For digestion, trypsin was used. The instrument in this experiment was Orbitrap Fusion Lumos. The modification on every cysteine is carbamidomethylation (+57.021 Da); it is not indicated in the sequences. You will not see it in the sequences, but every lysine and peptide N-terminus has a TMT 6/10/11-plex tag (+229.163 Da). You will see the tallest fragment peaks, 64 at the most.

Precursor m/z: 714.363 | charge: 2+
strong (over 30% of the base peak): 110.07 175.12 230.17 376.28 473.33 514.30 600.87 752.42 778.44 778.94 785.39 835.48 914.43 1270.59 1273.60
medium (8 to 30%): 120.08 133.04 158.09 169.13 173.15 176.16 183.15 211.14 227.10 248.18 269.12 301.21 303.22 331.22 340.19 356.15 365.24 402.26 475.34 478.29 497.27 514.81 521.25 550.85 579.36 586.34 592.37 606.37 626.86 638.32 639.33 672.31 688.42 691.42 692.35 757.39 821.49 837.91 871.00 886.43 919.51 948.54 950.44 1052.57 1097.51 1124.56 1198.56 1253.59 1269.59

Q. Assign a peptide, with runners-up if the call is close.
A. TFCFEPLER
Confidence in the match: 99%

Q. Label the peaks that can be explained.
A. 914.43 b5 | 230.17 cleaved tag | 514.30 y4 | 175.12 y1 | 785.39 b4 | 331.22 b1 | 638.32 b3 | 497.27 y4-17 | 886.43 a5 | 1097.51 y8 | 120.08 imm. F | 1124.56 b7 | 478.29 b2 | 303.22 a1 | 757.39 a4 | 340.19 internal-EPL | 133.04 imm. C(cam) | 950.44 y7 | 158.09 y1-17

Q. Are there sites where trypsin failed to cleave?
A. No, none.

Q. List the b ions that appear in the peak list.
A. b1, b2, b3, b4, b5 and b7.

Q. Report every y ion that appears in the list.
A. y1, y4, y7 and y8.

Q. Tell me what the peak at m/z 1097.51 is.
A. It is y8 at m/z 1097.51: the last 8 residues (FCFEPLER), charge 1+.